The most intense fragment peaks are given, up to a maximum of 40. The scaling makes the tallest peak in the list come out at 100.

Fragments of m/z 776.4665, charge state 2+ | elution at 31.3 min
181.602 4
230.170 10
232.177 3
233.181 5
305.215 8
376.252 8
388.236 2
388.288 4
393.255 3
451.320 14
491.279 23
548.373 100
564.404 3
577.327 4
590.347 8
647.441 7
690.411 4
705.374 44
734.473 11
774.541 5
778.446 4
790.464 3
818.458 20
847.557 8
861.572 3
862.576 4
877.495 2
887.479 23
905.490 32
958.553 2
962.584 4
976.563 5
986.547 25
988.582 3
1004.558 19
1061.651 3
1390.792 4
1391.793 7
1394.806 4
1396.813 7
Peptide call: [TMTpro]-ADVDISVPK[TMTpro] - near certain, 99%
PTMs: a TMTpro tag on the N-terminus and a TMTpro tag on K9
Elemental formula: C57[13C]14H120N12[15N]4O21
Calculated mass: 1550.9165 Da
Explained intensity: 82%
Cleavages seen: 8 of 8
Protein match: AHNAK nucleoprotein (Ahnak, E9Q616)
Protein positions: 1024-1032
Explained peaks:
| m/z | ion |
|---|---|
| 548.373 | y2 |
| 705.374 | b4 |
| 905.490 | b6 |
| 986.547 | b7-H2O |
| 491.279 | b2 |
| 887.479 | b6-H2O |
| 818.458 | b5 |
| 1004.558 | b7 |
| 451.320 | y1 |
| 734.473 | y4 |
| 590.347 | b3 |
| 305.215 | cleaved tag |
| 376.252 | b1 |
| 847.557 | y5 |
| 647.441 | y3 |
| 976.563 | a7 |
| 962.584 | y6 |
| 790.464 | a5 |
| 1061.651 | y7 |
| 877.495 | a6 |

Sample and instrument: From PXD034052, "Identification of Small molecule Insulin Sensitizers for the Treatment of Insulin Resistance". The sample under study is from Mus musculus. Sample details: multiplex: pooled TMTpro-16plex channels of mixed experimental conditions. Proteolysis was carried out with trypsin. Measured on Orbitrap Eclipse (HCD).